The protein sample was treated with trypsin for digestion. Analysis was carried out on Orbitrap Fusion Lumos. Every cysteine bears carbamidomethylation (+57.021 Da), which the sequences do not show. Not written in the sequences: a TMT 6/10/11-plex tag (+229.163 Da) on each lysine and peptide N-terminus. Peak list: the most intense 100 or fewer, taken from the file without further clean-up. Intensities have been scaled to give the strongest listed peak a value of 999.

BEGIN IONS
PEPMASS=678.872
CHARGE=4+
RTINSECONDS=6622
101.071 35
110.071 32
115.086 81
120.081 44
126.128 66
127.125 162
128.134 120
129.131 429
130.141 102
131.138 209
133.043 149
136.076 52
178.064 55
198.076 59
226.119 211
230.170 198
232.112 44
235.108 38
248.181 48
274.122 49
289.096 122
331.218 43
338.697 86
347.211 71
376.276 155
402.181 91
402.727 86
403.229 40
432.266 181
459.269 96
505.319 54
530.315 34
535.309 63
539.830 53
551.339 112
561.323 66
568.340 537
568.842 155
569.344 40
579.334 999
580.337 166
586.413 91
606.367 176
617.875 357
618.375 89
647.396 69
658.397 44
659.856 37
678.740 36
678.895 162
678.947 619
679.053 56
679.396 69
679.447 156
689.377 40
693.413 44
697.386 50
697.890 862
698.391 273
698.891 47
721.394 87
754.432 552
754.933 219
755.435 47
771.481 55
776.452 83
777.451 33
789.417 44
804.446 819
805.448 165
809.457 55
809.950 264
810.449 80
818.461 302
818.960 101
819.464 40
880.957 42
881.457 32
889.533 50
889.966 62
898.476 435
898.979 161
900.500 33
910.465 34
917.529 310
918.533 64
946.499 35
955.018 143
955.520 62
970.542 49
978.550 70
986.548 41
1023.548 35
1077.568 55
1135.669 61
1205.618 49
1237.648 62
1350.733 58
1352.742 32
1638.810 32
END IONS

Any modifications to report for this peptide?
Nope.

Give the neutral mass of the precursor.
That works out to 2711.459 Da: (m/z − 1.00728) × 4.

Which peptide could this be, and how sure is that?
TTFPQLCQLCVGKDTEK
Assignment confidence: almost certain, 99%

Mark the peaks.
101.07 → Q immonium
120.08 → F immonium
126.13 → reporter ion
127.13 → reporter ion
128.13 → reporter ion
129.13 → reporter ion
130.14 → reporter ion
131.14 → reporter ion
133.04 → C(cam) immonium
226.12 → int PQ
230.17 → whole tag
274.12 → int LC
289.10 → int CQ
331.22 → b1
376.28 → y1
402.18 → int QLC
432.27 → b2
505.32 → y2
530.32 → int GKD
539.83 → y5^2
551.34 → a3
561.32 → b3-18
568.34 → y6^2
568.84 → y6^2 iso1
569.34 → y6^2 iso2
579.33 → b3
580.34 → b3 iso1
606.37 → y3
617.88 → y7^2
618.38 → y7^2 iso1
689.38 → y8-17^2
697.89 → y8^2
698.39 → y8^2 iso1
698.89 → y8^2 iso2
721.39 → y4
754.43 → y9^2
754.93 → y9^2 iso1
755.44 → y9^2 iso2
776.45 → a5
777.45 → a5 iso1
804.45 → b5
805.45 → b5 iso1
809.46 → y10-18^2
809.95 → y10-17^2
810.45 → y10-17^2 iso1
818.46 → y10^2
818.96 → y10^2 iso1
819.46 → y10^2 iso2
889.53 → a6
889.97 → y11-17^2
898.48 → y11^2
898.98 → y11^2 iso1
900.50 → b6-17
917.53 → b6
918.53 → b6 iso1
946.50 → y12-17^2
955.02 → y12^2
955.52 → y12^2 iso1
1077.57 → b7
1135.67 → y6
1205.62 → b8

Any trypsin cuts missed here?
Yes, 1: after K13.

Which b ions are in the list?
b1, b2, b3, b5, b6, b7 and b8.